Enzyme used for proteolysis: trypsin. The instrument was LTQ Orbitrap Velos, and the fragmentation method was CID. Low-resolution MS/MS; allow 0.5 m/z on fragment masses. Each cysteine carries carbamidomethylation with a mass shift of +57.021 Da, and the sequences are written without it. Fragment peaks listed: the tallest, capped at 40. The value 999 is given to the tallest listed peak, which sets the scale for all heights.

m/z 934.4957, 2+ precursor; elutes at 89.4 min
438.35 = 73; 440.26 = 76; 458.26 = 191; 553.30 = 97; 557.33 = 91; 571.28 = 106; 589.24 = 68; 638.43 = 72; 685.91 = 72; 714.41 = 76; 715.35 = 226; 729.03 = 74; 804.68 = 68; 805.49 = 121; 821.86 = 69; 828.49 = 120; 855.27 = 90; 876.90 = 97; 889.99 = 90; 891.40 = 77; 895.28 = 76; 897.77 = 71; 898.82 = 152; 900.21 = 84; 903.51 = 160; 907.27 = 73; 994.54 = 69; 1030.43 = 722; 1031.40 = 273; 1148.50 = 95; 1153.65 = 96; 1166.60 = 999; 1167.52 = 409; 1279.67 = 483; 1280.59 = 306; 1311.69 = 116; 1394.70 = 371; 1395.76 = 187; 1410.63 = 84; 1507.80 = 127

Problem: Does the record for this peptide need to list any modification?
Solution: Affirmative: a heavy SILAC label on K8 and a heavy SILAC label on K18.

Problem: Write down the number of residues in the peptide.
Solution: Peptide length = 18 residues.

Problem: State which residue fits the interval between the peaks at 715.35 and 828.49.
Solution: Taking the difference yields 113.14, in agreement with leucine or isoleucine (L/I), residue mass 113.08.

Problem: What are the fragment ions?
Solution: y4 458.26 | y5 557.33 | y7 715.35 | y8 828.49 | y10 1030.43 | y11 1166.60 | y12 1279.67 | y13 1394.70 | y14 1507.80 | y17^2 898.82 | b6 589.24 | b11 1153.65 | b13 1311.69 | b14 1410.63 | y4-18 440.26 | y11-18 1148.50 | y17-18^2 889.99 | b6-18 571.28 | y10+i 1031.40 | y11+i 1167.52 | y12+i 1280.59 | y13+i 1395.76

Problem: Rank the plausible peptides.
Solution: ASTTLDIK[+8.0142]DSISAVSSEK[+8.0142] (prob. 99%)

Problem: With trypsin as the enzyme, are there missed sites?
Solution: None were missed.